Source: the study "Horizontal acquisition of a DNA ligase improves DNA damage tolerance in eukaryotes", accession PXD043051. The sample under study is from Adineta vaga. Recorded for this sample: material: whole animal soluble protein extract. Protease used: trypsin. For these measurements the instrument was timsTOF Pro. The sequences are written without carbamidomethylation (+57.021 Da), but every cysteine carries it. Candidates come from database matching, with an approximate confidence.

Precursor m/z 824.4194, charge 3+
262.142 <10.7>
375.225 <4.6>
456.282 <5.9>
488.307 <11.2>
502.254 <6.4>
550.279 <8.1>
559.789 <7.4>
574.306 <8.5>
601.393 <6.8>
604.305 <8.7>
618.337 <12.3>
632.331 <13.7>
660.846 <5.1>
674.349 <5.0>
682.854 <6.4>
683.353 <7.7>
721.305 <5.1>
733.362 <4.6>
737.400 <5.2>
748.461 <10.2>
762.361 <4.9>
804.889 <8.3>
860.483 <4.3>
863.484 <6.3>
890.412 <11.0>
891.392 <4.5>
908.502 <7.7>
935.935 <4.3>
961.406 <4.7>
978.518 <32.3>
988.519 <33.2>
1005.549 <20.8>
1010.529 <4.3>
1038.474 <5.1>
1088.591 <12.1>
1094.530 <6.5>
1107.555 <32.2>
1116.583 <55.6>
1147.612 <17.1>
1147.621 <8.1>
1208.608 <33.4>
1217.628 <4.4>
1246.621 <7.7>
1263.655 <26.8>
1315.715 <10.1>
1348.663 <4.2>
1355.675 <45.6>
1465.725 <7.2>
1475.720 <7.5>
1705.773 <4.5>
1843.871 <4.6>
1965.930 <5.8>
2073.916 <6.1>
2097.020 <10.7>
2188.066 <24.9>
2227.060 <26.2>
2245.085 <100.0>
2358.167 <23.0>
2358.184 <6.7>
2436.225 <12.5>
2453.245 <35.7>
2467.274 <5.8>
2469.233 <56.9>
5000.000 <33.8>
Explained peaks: 262.142 = y2 +DK; 375.225 = y3 +L; 488.307 = y4 +L; 601.393 = y5 +I; 748.461 = y6 +F; 863.484 = y7 +D; 978.518 = y8 +D; 1107.555 = y9 +E; 1208.608 = y10 +T; 1355.675 = y11 +F; 2188.066 = y18; 1094.530 = y18²⁺; 2245.085 = y19 +G; 2358.167 = y20 +L; 988.519 = b9; 1116.583 = b10 +Q; 1263.655 = b11 +F; 632.331 = b11²⁺; 682.854 = b12²⁺ +T; 804.889 = b14²⁺ +ED; 935.935 = b16²⁺ +DF; 2097.020 = b18 +IL; 1465.725 = y12-H2O; 733.362 = y12-H2O²⁺; 2227.060 = y19-H2O; 550.279 = b10-NH3²⁺; 1246.621 = b11-NH3; 1475.720 = b13-H2O; 1705.773 = b15-H2O; 1965.930 = b17-H2O; 1088.591 = a10; 683.353 = b12²⁺+i
Assignment: ILGPLHNNEQFTEDDFILLDK (99%)
PTMs: none | Explained intensity: 64% | Bonds covered: 14 of 20 | Neutral mass: 2470.236 Da | Order not shown by the fragments: P4-E9, D20-K21